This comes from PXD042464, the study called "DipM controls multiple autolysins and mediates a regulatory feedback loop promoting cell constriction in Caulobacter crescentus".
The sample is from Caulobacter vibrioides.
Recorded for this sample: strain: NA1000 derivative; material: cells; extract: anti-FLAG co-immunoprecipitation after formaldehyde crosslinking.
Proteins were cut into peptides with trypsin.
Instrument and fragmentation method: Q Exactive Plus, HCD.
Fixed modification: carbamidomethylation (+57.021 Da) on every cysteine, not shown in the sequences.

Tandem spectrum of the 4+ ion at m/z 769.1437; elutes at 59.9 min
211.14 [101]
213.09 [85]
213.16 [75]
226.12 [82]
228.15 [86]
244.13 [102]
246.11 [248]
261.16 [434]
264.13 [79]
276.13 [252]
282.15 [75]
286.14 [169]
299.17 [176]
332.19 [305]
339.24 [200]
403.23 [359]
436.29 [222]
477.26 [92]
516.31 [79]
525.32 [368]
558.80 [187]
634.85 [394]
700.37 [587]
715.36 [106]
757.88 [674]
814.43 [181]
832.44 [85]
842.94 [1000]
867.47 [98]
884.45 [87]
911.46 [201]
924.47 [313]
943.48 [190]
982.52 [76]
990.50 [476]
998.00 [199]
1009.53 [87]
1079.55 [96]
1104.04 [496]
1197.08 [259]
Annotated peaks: 211.14 [internal PI]; 213.09 [internal PD]; 244.13 [y2-NH3]; 246.11 [b3]; 261.16 [y2]; 264.13 [internal SPP-H2O]; 282.15 [internal SPP]; 286.14 [internal GID]; 332.19 [y3]; 339.24 [internal PIK]; 403.23 [y4]; 436.29 [internal PPIK]; 516.31 [y5]; 525.32 [internal PIKW]; 634.85 [y11^2+]; 700.37 [y12^2+]; 757.88 [y13^2+]; 814.43 [y14^2+]; 842.94 [y15^2+]; 867.47 [b8]; 924.47 [y16^2+]; 943.48 [y24^3+]; 998.00 [y17^2+]; 1079.55 [b10]; 1104.04 [y19^2+]; 1197.08 [y20^2+]
Peptide call: SASPPIKWPDFYGIDMPEREQLLAANK (0.99)
PTMs: none
Molecular formula: C140H213N35O41S
Monoisotopic mass: 3072.5379 Da
Precursor mass error: +2.5 ppm
Matched intensity: 78%
Bond coverage: 14 of 26
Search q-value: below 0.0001
Source protein: Amidophosphoribosyltransferase (purF, A0A0H3C8U0)
Order taken from the database: S1-S3, P4-K7, P9-D10, P17-L22, N26-K27
Probably co-isolated: QAVPLVQSDAPLVGTGMEAVVAR (3+, m/z 770.08): 299.17 [b3]; 832.44 [y8]; 990.50 [y10]; 1009.53 [b10]